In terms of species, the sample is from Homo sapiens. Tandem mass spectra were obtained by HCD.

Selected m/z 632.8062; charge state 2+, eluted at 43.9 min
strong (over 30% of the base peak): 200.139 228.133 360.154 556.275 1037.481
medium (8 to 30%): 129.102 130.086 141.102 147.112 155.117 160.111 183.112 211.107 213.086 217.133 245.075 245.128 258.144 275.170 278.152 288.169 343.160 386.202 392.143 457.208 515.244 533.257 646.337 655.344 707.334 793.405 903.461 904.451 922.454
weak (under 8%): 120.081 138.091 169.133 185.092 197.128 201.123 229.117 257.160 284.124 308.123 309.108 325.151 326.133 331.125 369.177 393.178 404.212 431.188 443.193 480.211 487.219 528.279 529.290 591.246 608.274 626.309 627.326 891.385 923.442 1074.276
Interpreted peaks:
mz,ion
147.112,y1 +K
275.170,y2 +Q
404.212,y3 +E
533.257,y4 +E
646.337,y5 +I
793.405,y6 +F
922.454,y7 +E
1037.481,y8 +D
228.133,b2 +NL
343.160,b3 +D
129.102,y1-H2O
130.086,y1-NH3
257.160,y2-H2O
258.144,y2-NH3
386.202,y3-H2O
515.244,y4-H2O
211.107,b2-NH3
325.151,b3-H2O
326.133,b3-NH3
200.139,a2
201.123,LD-CO internal
229.117,LD internal
245.075,DE internal
392.143,DEF internal
120.081,immonium F
Peptide candidates:
#1 NLDEFIEEQK (confidence 99%)
Explained intensity: 53%
Cleavages seen: 8 of 9
Source protein: Centrosome and spindle pole-associated protein 1 (CSPP1, Q1MSJ5)
Residues: 40-49
Organism: Homo sapiens
Observed mass: 1263.598 Da
Order not shown by the fragments: N1-L2